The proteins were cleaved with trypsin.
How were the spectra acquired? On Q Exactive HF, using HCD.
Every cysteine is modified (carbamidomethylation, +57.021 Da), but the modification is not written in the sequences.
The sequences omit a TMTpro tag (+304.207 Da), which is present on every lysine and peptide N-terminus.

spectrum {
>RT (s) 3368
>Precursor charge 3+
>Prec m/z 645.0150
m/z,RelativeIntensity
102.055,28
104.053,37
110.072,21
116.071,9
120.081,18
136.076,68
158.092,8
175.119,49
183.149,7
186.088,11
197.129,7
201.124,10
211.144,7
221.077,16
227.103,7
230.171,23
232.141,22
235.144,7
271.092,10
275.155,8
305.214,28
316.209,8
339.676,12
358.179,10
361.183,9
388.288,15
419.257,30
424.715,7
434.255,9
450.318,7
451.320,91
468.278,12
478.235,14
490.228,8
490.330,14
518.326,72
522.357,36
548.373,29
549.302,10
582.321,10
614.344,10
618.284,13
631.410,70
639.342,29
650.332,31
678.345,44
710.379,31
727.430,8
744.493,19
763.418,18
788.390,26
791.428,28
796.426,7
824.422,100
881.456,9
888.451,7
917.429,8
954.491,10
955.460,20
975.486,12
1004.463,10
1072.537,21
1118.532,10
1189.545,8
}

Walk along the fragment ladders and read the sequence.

Given a precursor m/z of 645.0150 and a charge of 3+, the neutral mass equals 1932.023 Da.

Reading the y ions from the C-terminus, with water plus a proton (19.018) as the start:
y1 175.119: +156.101 = R
y(n) 361.183: +186.064 = a gap (could be W, or A + D, or E + G, in either order)
y(n) 490.228: +129.045 = E
y(n) 618.284: +128.056 = Q
y(n) 788.390: +170.106 = a gap (could be A + V, or G + L/I, in either order)
y(n) 917.429: +129.039 = E
y(n) 1004.463: +87.034 = S
y(n) 1189.545: +185.082 = a gap (could be A + N, or G + Q, in either order)
The gap from the last y ion to the whole peptide (MH+) is 743.49, which corresponds to residues not identified by this step

With a proton (1.007) as the starting point, the b ladder from the N-terminus reads:
b1 419.257: +418.250 = N with the terminal +304.21
b2 518.326: +99.069 = V
b3 631.410: +113.084 = L/I
b4 744.493: +113.083 = L/I

Result: NVLL{185.082}SE{170.106}QE{186.064}R, incomplete where a mass is shown. Read L as L or I.

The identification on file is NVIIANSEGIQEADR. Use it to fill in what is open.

The gap of 185.082 is AN, calculated 185.080.
The gap of 170.106 is GI, calculated 170.106.
The gap of 186.064 is AD, calculated 186.064.
The whole peptide comes to 1932.024 Da, against 1932.023 measured.

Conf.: very strong, 99%
Matched peaks: 102.055 -> imm. E, 158.092 -> y1-NH3, 175.119 -> y1, 305.214 -> whole tag, 361.183 -> y3, 419.257 -> b1, 490.228 -> y4, 490.330 -> a2, 518.326 -> b2, 618.284 -> y5, 631.410 -> b3, 639.342 -> precursor-NH3^3, 744.493 -> b4, 788.390 -> y7, 917.429 -> y8, 1004.463 -> y9, 1189.545 -> y11
Probably mixed in: ESELTPSNSNILDGR (3+, m/z 646.00): 232.141 -> y2, 650.332 -> b3, 763.418 -> b4, 888.451 -> y8, 975.486 -> y9, 1072.537 -> y10